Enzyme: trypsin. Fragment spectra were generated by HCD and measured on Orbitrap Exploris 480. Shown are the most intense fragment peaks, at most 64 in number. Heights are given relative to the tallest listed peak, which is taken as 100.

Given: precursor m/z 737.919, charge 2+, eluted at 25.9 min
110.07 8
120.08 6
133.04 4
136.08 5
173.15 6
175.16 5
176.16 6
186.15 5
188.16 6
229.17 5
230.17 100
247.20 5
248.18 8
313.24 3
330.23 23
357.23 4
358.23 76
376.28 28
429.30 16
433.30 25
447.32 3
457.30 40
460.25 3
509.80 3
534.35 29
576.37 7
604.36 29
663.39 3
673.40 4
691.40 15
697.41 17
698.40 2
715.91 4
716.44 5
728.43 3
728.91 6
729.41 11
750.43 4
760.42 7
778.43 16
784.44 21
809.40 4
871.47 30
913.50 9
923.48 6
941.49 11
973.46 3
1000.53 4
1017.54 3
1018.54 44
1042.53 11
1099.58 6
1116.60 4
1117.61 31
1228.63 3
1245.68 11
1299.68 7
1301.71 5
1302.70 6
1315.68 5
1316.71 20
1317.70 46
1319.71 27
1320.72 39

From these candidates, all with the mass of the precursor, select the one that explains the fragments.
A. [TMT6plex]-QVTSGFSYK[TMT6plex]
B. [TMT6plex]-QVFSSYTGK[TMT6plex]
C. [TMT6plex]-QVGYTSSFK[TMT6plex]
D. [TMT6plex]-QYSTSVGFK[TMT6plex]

B - [TMT6plex]-QVFSSYTGK[TMT6plex]. A count of matched b and y ions gives 6 for A, 15 for B, 8 for C and 4 for D.

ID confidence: 0.99
Assigned peaks:
| m/z | ion |
|---|---|
| 376.28 | y1 +K[TMT6plex] |
| 433.30 | y2 +G |
| 534.35 | y3 +T |
| 697.41 | y4 +Y |
| 784.44 | y5 +S |
| 871.47 | y6 +S |
| 1018.54 | y7 +F |
| 1117.61 | y8 +V |
| 358.23 | b1 +[TMT6plex]-Q |
| 457.30 | b2 +V |
| 604.36 | b3 +F |
| 691.40 | b4 +S |
| 778.43 | b5 +S |
| 941.49 | b6 +Y |
| 1042.53 | b7 +T |
| 1000.53 | y7-H2O |
| 673.40 | b4-H2O |
| 760.42 | b5-H2O |
| 923.48 | b6-H2O |
| 330.23 | a1 |
| 429.30 | a2 |
| 576.37 | a3 |
| 750.43 | a5 |
| 913.50 | a6 |
| 728.91 | prec-H2O²⁺ |
| 729.41 | prec-NH3²⁺ |
| 120.08 | immonium F |
| 136.08 | immonium Y |
| 230.17 | tag ion |